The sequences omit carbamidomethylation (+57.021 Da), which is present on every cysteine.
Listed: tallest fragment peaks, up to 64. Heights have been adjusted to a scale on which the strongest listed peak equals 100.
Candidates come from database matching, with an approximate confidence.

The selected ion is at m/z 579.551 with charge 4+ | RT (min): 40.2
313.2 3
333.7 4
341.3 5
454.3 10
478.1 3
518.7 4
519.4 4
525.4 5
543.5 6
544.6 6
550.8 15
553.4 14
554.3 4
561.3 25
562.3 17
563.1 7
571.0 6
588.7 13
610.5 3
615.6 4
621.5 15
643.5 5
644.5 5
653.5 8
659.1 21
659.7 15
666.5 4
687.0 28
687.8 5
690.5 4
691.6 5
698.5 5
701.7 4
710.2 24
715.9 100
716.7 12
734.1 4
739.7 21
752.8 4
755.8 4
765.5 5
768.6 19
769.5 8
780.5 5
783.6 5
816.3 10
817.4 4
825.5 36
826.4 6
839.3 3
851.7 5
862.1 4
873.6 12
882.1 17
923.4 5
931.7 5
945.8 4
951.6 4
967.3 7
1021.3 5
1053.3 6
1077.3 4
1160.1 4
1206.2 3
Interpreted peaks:
  341.3 b4
  454.3 b5
  550.8 y13+++
  553.4 b6
  554.3 b6 M+1
  588.7 y14+++
  621.5 y15+++
  643.5 y10++
  659.1 y16+++
  666.5 b7
  687.0 y11++
  715.9 y18+++
  739.7 y19+++
  768.6 y12++
  780.5 b8
  816.3 y13-H2O++
  825.5 y13++
  882.1 y14++
  931.7 y15++
Peptide call: VAGLLVLNYSDDYHHWLATK, probability 0.99
Modified residues: none
Theoretical neutral mass: 2314.1746 Da
Matched intensity: 54%
Bond coverage: 9 of 19
Species: Equus caballus
Residues the ladder does not order: G3-L4, D11-K20

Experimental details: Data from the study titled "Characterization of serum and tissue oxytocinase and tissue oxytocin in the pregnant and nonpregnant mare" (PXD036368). Sampled organism(s): Equus caballus. Tissue homogenized in RIPA buffer, SDS-PAGE, gel bands excised, in-gel trypsin digestion; nanoLC on PepMap C18 with a 60 min gradient, Orbitrap Fusion positive mode, DDA with CID ion-trap MS/MS. The enzyme used for digestion was trypsin. What were the spectra measured on? Orbitrap Fusion. Fragment m/z values are accurate only to about 0.5.